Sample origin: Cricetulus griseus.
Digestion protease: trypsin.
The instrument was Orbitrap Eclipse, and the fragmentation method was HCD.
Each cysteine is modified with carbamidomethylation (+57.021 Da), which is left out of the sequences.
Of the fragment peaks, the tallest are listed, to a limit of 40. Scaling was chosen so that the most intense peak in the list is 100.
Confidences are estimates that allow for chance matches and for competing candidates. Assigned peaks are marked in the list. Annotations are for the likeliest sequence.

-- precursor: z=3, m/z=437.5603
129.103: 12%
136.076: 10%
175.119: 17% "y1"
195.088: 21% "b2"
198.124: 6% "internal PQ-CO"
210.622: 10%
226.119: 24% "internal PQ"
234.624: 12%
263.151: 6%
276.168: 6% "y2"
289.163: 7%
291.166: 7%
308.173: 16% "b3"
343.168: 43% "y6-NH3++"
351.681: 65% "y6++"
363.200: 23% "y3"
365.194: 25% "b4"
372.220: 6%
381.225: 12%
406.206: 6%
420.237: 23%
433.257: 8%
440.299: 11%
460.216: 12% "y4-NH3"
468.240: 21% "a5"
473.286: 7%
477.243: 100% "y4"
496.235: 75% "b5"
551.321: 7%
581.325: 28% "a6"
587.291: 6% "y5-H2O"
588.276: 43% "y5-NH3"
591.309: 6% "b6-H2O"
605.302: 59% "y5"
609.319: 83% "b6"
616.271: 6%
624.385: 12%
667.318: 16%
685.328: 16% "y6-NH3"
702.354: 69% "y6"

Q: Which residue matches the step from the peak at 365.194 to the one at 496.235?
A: With a residue mass of 131.040, methionine (M) matches the gap of 131.041.

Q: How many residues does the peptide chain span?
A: Peptide length = 12 residues.

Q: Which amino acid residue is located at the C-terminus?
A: R, arginine.

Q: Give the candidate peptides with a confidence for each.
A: GHLGMLPQNSTR
Probability correct: 0.99